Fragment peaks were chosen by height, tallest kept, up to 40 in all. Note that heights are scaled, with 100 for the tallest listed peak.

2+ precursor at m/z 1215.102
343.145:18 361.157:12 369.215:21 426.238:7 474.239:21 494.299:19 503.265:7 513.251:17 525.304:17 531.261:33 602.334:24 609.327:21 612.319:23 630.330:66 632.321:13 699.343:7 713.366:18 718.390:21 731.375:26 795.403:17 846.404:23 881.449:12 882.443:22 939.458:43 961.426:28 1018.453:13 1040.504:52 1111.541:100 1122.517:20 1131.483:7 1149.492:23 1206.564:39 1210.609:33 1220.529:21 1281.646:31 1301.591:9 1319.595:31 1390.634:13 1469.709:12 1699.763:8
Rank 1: GNLASGGAAGATSLC[Propionamide]FVYPLDFAR
Confidence: tentative
Other possibilities: M[Oxidation]NASERELAAC[Propionamide]QLLISQHEAK (doubtful)
Ions assigned, assuming the first:
mz,ion
718.390,y6+
881.449,y7+
699.343,b9+
1111.541,b14-NH3+
1206.564,parent-NH3++

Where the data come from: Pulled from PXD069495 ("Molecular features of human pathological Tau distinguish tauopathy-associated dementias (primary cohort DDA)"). Sample origin: Homo sapiens. Protease used: trypsin. Instrument = timsTOF Pro.